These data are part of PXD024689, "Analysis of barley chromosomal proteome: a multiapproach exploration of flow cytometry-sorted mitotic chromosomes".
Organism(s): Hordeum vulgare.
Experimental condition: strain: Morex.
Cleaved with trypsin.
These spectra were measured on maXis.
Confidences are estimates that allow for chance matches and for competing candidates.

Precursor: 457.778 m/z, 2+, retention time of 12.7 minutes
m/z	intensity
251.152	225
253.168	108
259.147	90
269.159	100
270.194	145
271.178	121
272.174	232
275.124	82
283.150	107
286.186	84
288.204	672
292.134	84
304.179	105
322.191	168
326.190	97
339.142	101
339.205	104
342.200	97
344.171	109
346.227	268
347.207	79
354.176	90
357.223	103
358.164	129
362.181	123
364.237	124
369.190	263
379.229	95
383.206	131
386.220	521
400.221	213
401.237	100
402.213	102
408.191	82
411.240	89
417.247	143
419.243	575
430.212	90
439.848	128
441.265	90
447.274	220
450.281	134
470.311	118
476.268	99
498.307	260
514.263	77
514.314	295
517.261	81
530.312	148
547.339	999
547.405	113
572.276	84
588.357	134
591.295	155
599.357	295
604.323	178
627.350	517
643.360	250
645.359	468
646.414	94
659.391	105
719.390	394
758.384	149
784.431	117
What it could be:
1) LRVEELR | tentative, 45%
2) IRIDEIR | tentative, 40%
3) anything else | speculative, 15%
The evidence is split between these peptides.
Fragment matches for the leading candidate: b2-NH3 at 253.168, b2 at 270.194, y2-NH3 at 271.178, y2 at 288.204, int. VEE at 358.164, y3-NH3 at 400.221, y6++ at 401.237, y3 at 417.247, a4 at 470.311, b4 at 498.307, int. RVEE at 514.263, a5 at 599.357, b5 at 627.350, y5 at 645.359, y6-NH3 at 784.431